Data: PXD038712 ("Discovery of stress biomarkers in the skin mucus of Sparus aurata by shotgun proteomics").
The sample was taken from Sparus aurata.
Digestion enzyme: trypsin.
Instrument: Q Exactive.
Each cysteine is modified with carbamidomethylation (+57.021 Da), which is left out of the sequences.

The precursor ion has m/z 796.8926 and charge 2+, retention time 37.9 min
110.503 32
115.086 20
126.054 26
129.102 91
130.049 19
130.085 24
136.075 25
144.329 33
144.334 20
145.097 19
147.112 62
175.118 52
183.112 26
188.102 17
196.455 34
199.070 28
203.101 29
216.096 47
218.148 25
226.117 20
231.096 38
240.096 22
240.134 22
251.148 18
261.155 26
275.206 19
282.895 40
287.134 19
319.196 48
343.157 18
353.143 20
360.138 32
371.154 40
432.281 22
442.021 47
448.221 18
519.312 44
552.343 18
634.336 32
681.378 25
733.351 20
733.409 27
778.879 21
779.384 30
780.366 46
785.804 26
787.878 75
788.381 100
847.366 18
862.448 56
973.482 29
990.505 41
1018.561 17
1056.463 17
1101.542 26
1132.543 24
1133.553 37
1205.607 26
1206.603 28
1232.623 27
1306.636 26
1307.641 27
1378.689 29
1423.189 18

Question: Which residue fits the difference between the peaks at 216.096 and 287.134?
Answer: Gap: 71.038 | Match: alanine (A) | Residue mass: 71.037

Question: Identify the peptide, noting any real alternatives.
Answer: QSATSQQEVDSLTAK
Estimated confidence: very strong

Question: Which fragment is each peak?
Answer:
y1 +K	147.112
y2 +A	218.148
y3 +T	319.196
y4 +L	432.281
y5 +S	519.312
y6 +D	634.336
y7 +V	733.409
y8 +E	862.448
y9 +Q	990.505
y11 +SQ	1205.607
y12 +T	1306.636
b2 +QS	216.096
b3 +A	287.134
y1-H2O	129.102
y1-NH3	130.085
y9-NH3	973.482
y10-NH3	1101.542
b2-NH3	199.070
b4-NH3	371.154
b10-H2O	1056.463
a2	188.102
parent-H2O^2	787.878
parent-NH3^2	788.381
y11 M+1	1206.603
y12 M+1	1307.641

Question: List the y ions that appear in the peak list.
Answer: y1, y2, y3, y4, y5, y6, y7, y8, y9, y11 and y12.

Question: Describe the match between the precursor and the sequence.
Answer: Calculated m/z 796.8917 implies an error of +1.1 ppm.

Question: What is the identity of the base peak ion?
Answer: m/z 788.381 represents parent-NH3^2, namely the whole peptide after loss of ammonia.

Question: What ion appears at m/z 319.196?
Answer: The peak at m/z 319.196 is the ion y3, which here means the last 3 residues (TAK), charge 1+.